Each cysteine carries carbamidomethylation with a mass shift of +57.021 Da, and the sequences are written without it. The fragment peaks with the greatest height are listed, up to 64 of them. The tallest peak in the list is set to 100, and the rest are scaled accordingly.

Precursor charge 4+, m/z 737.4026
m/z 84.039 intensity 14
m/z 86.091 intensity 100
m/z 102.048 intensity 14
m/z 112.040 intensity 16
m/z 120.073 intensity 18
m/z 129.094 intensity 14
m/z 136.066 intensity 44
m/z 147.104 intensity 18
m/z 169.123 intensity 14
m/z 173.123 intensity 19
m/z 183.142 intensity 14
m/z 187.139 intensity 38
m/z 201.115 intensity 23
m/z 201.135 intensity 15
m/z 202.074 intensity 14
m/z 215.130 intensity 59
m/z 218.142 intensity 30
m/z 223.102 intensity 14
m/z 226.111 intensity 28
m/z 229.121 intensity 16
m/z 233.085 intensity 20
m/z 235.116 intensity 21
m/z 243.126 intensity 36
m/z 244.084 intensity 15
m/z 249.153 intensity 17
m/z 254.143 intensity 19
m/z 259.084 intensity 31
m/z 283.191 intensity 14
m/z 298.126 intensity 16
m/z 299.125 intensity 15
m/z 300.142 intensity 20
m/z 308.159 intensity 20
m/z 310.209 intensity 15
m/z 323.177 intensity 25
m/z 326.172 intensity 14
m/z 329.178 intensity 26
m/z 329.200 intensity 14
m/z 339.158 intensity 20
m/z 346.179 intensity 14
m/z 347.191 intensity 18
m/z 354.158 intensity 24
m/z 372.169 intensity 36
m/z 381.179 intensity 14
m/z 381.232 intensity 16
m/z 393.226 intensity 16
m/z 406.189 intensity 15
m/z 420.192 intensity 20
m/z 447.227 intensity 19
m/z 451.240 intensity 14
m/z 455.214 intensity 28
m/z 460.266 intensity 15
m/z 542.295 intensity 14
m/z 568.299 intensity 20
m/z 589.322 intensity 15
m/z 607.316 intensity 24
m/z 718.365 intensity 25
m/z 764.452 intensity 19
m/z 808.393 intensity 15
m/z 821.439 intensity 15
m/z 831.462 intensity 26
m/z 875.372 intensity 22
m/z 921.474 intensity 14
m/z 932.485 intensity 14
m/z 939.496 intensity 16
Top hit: ENKPGVSNLLTIYSILGNTTIEELEAK, 60%
Identified fragments: y3-H2O at 329.178; y3 at 347.191; b11-H2O(2+) at 568.299; y5 at 589.322; b6-H2O at 607.316; y6 at 718.365; b8-H2O at 808.393; y7 at 831.462; b9-H2O at 921.474; y8 at 932.485; b9 at 939.496

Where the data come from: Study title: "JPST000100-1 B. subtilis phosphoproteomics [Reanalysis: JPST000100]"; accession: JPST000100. Taxon: Bacillus subtilis. Experimental condition: extract: phosphopeptide enrichment. The digesting enzyme was trypsin. Instrument used: TripleTOF 5600.